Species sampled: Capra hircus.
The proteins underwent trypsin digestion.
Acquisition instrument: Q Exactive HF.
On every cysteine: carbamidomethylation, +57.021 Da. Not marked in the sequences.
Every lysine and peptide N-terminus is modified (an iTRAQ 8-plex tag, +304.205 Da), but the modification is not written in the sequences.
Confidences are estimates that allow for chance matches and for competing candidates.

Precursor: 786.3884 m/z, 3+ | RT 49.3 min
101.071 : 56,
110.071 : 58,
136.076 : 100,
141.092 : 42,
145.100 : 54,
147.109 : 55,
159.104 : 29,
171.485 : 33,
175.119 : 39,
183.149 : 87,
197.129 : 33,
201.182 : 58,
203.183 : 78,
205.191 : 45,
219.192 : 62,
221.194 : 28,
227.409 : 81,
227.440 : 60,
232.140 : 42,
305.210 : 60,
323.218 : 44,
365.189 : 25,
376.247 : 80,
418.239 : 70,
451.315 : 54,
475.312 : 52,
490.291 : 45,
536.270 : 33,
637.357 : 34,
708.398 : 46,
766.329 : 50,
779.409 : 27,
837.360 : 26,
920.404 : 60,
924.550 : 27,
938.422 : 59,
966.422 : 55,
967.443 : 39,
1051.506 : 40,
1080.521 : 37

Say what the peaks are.
y1 (175.119), y2 (232.140), y4 (418.239), y9 (966.422), b1 (376.247), b2 (536.270), b4 (766.329), b5 (837.360), b6 (938.422), b7 (1051.506), b6-H2O (920.404), imm(Q) (101.071), intact tag (305.210)

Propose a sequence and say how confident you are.
ACN[Deamidated]DATLVQITSNMDSVGR
Estimated confidence: very likely

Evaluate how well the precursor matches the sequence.
Theoretical m/z = 786.3841, thus error = +5.4 ppm.